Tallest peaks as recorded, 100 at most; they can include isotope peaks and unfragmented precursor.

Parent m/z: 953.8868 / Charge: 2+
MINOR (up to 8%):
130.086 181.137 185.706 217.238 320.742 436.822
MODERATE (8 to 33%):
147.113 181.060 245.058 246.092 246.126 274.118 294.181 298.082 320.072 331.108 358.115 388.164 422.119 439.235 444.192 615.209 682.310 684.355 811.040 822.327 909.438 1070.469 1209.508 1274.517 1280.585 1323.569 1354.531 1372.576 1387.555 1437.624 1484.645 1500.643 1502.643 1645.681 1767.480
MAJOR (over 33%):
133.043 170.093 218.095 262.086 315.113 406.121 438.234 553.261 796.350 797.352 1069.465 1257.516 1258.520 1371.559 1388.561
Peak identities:
ion	m/z
y7	796.350
y4	438.234
b2	262.086
imm(C(cam))	133.043
y9	1069.465
y12	1371.559
y5	553.261
y11	1257.516
y7 isotope	797.352
y11 isotope	1258.520
b3	422.119
C[Carbamidomethyl]LN internal	388.164
y12-NH3	1354.531
y8	909.438
y2	294.181
y6	682.310
y9 isotope	1070.469
y1	147.113
b3-CH4SO	358.115
y4 isotope	439.235
y13	1484.645
b2-NH3	245.058
y1-NH3	130.086
Suggested sequence: NM[Oxidation]C[Carbamidomethyl]LNGMC[Carbamidomethyl]INEDGSFK with an M+1 precursor
Match confidence: 0.99
Bonds covered: 12 of 15
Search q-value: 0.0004
Precursor neutral mass: 1905.759 Da (M+1 peak)

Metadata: Sample species: Homo sapiens. Recorded for this sample: strain: HEK293T; material: recombinant protein purified from conditioned medium; genotype: POGLUT2 and POGLUT3 double knockout; protein: FBN1 N-terminal fragment. Proteins were subjected to digestion with trypsin. Instrument used: Q Exactive. Fragmentation used: HCD.